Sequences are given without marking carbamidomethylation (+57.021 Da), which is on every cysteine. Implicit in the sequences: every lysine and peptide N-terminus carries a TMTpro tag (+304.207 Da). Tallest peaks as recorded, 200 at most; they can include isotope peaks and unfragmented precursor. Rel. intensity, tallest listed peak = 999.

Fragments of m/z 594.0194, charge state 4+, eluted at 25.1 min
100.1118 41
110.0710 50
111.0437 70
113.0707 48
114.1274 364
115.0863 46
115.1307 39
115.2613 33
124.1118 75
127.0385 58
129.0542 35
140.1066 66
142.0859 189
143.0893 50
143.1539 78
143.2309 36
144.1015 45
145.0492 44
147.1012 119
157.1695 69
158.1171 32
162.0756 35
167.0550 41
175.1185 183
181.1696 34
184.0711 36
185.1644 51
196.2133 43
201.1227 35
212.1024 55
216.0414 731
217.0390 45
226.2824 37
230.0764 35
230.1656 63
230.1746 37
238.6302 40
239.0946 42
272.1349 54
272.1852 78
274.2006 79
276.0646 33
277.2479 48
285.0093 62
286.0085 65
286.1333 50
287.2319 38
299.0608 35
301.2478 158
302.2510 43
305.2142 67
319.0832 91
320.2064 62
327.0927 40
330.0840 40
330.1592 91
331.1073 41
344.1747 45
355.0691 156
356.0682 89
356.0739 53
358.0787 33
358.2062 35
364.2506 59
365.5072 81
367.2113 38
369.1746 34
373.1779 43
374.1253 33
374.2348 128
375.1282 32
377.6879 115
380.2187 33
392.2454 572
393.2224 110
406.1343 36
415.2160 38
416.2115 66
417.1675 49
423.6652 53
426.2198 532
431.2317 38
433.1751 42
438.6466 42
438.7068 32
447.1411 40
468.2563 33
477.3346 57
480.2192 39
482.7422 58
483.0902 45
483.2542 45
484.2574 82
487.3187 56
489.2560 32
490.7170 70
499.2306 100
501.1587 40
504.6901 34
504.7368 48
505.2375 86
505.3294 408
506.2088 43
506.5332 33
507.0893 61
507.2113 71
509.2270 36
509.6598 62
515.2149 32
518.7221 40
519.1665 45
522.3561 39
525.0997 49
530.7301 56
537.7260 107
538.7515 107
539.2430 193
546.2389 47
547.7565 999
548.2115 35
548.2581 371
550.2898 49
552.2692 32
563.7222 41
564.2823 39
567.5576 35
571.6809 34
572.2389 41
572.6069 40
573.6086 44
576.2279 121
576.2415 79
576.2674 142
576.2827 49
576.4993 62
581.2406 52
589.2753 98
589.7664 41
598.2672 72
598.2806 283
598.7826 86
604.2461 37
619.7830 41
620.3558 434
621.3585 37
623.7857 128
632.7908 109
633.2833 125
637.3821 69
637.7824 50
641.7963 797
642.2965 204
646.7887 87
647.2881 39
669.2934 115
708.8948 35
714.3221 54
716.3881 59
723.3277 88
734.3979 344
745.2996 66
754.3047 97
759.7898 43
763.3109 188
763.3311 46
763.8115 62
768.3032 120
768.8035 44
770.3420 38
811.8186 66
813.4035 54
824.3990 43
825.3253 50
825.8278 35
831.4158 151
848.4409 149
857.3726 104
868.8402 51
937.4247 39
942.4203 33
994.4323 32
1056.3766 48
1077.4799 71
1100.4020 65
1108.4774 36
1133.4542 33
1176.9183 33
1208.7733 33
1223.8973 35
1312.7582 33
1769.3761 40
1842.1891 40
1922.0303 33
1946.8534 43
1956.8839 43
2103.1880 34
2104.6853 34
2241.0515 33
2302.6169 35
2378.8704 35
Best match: SLDNNY(+79.97)STPNERGDHNR [likely, 70%]; else SLDNNYST(+79.97)PNERGDHNR [unlikely, 15%]; else SLDNNYS(+79.97)TPNERGDHNR [unlikely, 10%]
Assigned peaks (first sequence):
110.0710 H immonium
175.1185 y1
212.1024 PN internal
216.0414 Y(ph) immonium
230.0764 DN internal
272.1349 y2-NH3
305.2142 cleaved tag
330.0840 NY(+79.97)-CO internal
358.0787 NY(+79.97) internal
364.2506 a1
365.5072 y9^3
369.1746 y6-NH3^2
377.6879 y6^2
392.2454 b1
426.2198 y3
477.3346 a2
487.3187 b2-H2O
490.7170 y8-NH3^2
499.2306 y8^2
505.3294 b2
538.7515 y9-H2O^2
539.2430 y9-NH3^2
547.7565 y9^2
548.2581 y9^2 13C
581.2406 y5-NH3
589.2753 y10-H2O^2
589.7664 prec-NH3^4
598.2672 y5
598.2806 y10^2
598.7826 y10^2 13C
620.3558 b3
621.3585 b3 13C
632.7908 y11-H2O^2
633.2833 y11-NH3^2
641.7963 y11^2
642.2965 y11^2 13C
669.2934 PNERGD internal
716.3881 b4-H2O
734.3979 b4
754.3047 y12-H2O^2
763.3109 y12^2
763.8115 y12^2 13C
811.8186 y13-NH3^2
831.4158 b5-NH3
848.4409 b5
868.8402 y14-NH3^2
1077.4799 y9-NH3

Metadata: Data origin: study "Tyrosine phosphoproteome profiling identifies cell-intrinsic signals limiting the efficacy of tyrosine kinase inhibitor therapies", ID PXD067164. In terms of species, the sample is from Homo sapiens. The sample: material: cultured cancer cells; medium: RPMI-1640 with 10% FBS; extract: phosphotyrosine peptide immunoprecipitation then Fe-NTA enrichment. Digestion protease: trypsin. The instrument was Orbitrap Exploris 480, and the fragmentation method was HCD.